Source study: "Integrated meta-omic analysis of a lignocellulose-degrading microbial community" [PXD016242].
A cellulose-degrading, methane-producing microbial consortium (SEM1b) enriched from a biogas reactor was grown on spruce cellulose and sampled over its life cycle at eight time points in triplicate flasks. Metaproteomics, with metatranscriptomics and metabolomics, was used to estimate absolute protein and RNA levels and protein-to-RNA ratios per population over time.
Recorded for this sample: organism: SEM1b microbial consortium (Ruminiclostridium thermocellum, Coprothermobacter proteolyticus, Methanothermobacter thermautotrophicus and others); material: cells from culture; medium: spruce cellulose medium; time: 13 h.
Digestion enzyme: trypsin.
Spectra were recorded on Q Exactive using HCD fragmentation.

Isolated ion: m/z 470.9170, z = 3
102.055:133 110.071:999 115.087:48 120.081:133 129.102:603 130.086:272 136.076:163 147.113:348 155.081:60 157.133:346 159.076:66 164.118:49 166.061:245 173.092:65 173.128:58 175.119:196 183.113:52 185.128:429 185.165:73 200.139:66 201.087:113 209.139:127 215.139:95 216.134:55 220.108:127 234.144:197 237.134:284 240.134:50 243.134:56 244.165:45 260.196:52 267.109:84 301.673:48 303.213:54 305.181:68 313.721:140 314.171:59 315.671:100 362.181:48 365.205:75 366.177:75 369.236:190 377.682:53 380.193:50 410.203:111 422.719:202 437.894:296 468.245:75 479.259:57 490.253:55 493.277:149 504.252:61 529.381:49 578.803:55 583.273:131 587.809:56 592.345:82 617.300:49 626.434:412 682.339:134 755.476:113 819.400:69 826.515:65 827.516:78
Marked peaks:
110.071 → imm(H)
129.102 → y(1)-H2O
147.113 → y(1)
437.894 → y(11)³⁺
237.134 → b(2)
130.086 → y(1)-NH3
234.144 → y(2)
136.076 → imm(Y)
493.277 → int(HELL)
682.339 → y(6)
102.055 → imm(E)
583.273 → y(5)
209.139 → a(2)
410.203 → y(7)²⁺
592.345 → b(5)
468.245 → y(4)
365.205 → b(6)²⁺
366.177 → b(3)
819.400 → y(7)
305.181 → y(3)
479.259 → b(4)
587.809 → y(10)²⁺
216.134 → y(2)-H2O
578.803 → y(10)-H2O²⁺
240.134 → b(4)²⁺
380.193 → int(HEL)
362.181 → int(HEL-H2O)
Assignment: VHELLHVDYASK, probability 99%
Modifications: none
Formula: C64H99N17O19
Calculated mass: 1409.7303 Da
Precursor mass error: -0.8 ppm
Matched intensity: 53%
Backbone bonds with an ion: 11 of 11
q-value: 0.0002
Protein: Hydrogenase, Fe-only (Cthe_0430, A3DCI9)
Residues: 551-562
Taxon: Acetivibrio thermocellus
Precursor neutral mass: 1409.729 Da